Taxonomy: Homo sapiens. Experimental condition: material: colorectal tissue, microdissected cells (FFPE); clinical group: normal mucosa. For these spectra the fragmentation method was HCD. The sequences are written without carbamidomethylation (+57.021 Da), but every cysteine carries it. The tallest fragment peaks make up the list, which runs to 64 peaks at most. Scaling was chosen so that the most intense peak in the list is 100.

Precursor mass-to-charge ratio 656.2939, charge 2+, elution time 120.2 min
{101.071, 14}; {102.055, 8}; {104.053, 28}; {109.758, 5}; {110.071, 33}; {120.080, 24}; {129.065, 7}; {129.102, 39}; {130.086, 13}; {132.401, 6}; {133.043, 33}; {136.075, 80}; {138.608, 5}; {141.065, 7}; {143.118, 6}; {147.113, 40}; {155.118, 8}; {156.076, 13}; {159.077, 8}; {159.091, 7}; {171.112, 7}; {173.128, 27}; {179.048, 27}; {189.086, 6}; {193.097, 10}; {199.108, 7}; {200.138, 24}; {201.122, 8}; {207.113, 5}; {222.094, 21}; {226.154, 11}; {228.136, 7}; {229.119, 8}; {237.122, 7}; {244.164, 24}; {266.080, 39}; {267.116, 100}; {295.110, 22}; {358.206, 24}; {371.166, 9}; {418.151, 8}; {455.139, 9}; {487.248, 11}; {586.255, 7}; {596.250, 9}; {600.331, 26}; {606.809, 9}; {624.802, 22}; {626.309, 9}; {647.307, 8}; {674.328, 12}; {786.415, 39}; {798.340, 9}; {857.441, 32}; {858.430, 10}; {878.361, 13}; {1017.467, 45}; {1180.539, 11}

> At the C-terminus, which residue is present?
It is lysine (K).

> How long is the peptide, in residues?
Residue count: 10.

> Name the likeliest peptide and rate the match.
1. MYCAWLENPK: almost certain

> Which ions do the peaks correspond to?
147.11 → y1 +K
244.16 → y2 +P
358.21 → y3 +N
487.25 → y4 +E
600.33 → y5 +L
786.42 → y6 +W
857.44 → y7 +A
1017.47 → y8 +C
1180.54 → y9 +Y
295.11 → b2 +MY
455.14 → b3 +C
129.10 → y1-H2O
130.09 → y1-NH3
226.15 → y2-H2O
267.12 → a2
418.15 → internal-CAW
102.06 → imm. E
104.05 → imm. M
133.04 → imm. C(cam)
136.08 → imm. Y
159.09 → imm. W